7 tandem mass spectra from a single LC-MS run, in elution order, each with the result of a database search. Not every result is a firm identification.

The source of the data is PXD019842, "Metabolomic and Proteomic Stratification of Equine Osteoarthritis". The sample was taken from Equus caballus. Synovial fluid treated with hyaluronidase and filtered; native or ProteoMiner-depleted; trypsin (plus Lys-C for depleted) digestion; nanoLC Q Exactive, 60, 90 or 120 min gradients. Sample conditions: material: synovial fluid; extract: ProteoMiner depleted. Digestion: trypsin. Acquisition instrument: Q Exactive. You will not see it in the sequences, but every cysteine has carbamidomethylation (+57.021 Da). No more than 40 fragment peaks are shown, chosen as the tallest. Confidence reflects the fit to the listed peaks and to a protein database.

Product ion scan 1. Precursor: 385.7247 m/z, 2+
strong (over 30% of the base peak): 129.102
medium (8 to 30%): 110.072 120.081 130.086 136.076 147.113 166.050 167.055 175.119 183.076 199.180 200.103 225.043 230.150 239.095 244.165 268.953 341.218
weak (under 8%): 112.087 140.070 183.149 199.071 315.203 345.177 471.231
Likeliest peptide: KVSDPPK, 0.95
Formula: C34H59N9O11
Precursor mass error: +1.9 ppm
Bond coverage: 4 of 6
Organism: Equus caballus
Measured neutral mass: 769.435 Da
Identified fragments: 129.102: y1-H2O, 130.086: y1-NH3, 147.113: y1, 244.165: y2, 315.203: b3, 341.218: y3

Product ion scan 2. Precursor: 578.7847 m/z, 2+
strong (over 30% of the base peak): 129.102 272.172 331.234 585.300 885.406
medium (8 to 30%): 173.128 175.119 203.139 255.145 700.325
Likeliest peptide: ASLGQDSPEPR, 0.90
Formula: C47H77N15O19
Precursor mass error: +2.4 ppm
Bond coverage: 4 of 10
Organism: Equus caballus
Measured neutral mass: 1155.555 Da
Identified fragments: 175.119: y1, 255.145: y2-NH3, 272.172: y2, 585.300: y5, 700.325: y6

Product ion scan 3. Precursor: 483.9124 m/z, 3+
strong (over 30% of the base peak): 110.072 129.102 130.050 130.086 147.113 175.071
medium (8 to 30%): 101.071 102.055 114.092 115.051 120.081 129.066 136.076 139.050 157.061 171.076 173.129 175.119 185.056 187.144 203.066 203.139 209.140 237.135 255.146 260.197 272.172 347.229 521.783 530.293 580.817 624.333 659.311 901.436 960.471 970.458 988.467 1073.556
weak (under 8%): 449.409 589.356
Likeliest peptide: DSSTQRADLESIK, 0.99
Formula: C58H100N18O25
Precursor mass error: +3.2 ppm
Bond coverage: 7 of 12
Organism: Equus caballus
Measured neutral mass: 1448.715 Da
Identified fragments: 101.071: imm(Q), 102.055: imm(E), 129.102: y1-H2O, 130.086: y1-NH3, 147.113: y1, 175.071: a2, 185.056: b2-H2O, 203.066: b2, 260.197: y2, 347.229: y3, 521.783: y9-NH3 2+, 530.293: y9 2+, 580.817: y10 2+, 589.356: y5, 624.333: y11 2+

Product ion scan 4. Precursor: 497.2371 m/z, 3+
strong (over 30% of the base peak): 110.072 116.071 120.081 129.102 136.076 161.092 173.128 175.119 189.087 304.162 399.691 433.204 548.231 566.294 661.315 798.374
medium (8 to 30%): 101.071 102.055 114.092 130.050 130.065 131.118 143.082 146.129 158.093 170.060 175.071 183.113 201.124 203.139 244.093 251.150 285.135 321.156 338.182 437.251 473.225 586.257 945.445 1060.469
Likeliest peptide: TSLQDFHLDEER, 0.99
Formula: C63H96N18O24
Precursor mass error: +3.3 ppm
Bond coverage: 9 of 11
Measured neutral mass: 1488.689 Da
Identified fragments: 101.071: imm(Q), 102.055: imm(E), 110.072: imm(H), 120.081: imm(F), 158.093: y1-NH3, 161.092: a2, 173.128: int SL-CO, 175.119: y1, 183.113: int SL-H2O, 189.087: b2, 201.124: int SL, 244.093: int QD, 251.150: int HL, 285.135: int FH, 304.162: y2, 399.691: y6 2+, 433.204: y3, 473.225: y7 2+, 548.231: y4, 586.257: y9-NH3 2+, 661.315: y5, 798.374: y6, 945.445: y7, 1060.469: y8

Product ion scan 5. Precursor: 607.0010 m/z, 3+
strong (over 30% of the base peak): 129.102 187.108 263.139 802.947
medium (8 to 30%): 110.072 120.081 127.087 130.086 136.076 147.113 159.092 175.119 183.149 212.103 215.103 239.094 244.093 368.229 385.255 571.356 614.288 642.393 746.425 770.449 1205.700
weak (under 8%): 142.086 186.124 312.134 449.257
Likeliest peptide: DVNERPPQLQASVPLR, 0.90
Formula: C78H131N25O25
Precursor mass error: +3.5 ppm
Bond coverage: 7 of 15
Organism: Equus caballus
Measured neutral mass: 1817.981 Da
Identified fragments: 175.119: y1, 187.108: a2, 215.103: b2, 244.093: int NE, 368.229: y3-NH3, 385.255: y3, 571.356: y5, 614.288: b5, 642.393: y6, 770.449: y7, 802.947: y14 2+, 1205.700: y11

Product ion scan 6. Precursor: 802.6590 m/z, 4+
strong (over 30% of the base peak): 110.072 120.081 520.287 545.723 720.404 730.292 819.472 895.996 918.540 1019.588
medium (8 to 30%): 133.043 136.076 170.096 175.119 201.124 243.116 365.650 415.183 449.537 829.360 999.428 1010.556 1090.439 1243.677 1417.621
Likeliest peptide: SCRPNDVTCVLDPVHTISHTVVSLPTFR, 0.90
Formula: C138H223N41O43S2
Precursor mass error: +3.2 ppm
Bond coverage: 11 of 27
Organism: Equus caballus
Measured neutral mass: 3206.607 Da
Identified fragments: 110.072: imm(H), 120.081: imm(F), 133.043: imm(C(cam)), 175.119: y1, 201.124: int VT, 365.650: b6 2+, 415.183: b7 2+, 520.287: y4, 545.723: b9 2+, 720.404: y6, 730.292: b6, 819.472: y7, 829.360: b7, 895.996: y16 2+, 918.540: y8, 1019.588: y9, 1090.439: b9, 1243.677: y11, 1417.621: b12

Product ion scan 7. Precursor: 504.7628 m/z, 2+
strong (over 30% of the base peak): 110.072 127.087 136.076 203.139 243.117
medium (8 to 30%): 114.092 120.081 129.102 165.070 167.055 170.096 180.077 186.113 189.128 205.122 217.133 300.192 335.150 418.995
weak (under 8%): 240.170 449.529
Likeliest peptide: not identified
Measured neutral mass: 1007.511 Da